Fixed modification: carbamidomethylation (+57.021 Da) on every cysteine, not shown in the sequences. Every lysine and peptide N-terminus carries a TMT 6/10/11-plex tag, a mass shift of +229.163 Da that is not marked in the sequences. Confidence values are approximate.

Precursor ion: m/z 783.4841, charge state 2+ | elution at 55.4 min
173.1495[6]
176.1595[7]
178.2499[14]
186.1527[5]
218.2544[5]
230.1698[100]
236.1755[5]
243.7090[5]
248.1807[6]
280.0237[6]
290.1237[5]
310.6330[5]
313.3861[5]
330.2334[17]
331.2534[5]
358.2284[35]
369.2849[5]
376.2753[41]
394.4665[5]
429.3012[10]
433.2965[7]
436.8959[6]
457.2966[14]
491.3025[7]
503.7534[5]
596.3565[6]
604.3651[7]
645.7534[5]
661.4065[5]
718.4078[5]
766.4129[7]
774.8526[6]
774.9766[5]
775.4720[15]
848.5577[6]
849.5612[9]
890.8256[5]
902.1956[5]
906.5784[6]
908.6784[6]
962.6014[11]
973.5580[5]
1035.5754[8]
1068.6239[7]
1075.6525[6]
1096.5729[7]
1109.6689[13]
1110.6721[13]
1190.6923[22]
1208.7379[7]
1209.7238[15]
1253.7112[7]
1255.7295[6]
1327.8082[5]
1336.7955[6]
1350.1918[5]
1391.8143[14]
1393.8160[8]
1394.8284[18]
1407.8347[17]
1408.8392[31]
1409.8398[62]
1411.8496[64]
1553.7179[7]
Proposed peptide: QVFNKDK
Match confidence: confident
Mods: only the fixed ones; Error: -0.6 ppm; Matched intensity: 40%
Peak annotations: whole tag = 230.1698, y_1 = 376.2753, b_1 = 358.2284, b_6 = 1190.6923, a_1 = 330.2334, b_2 = 457.2966, y_5 iso1 = 1110.6721, y_5 = 1109.6689, y_4 = 962.6014, a_2 = 429.3012, b_3 = 604.3651, y_2 = 491.3025, y_6 = 1208.7379, y_6-NH3++ = 596.3565, y_3 = 848.5577, b_4 = 718.4078, prec-NH3++ = 774.9766

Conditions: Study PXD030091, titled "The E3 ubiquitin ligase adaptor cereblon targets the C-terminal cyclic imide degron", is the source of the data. The study's record names Homo sapiens and Bos taurus. Conditions of this sample: strain: MM.1S; material: cells. The protease used was trypsin. For these measurements the instrument was Orbitrap Fusion Lumos and fragmentation was done by HCD.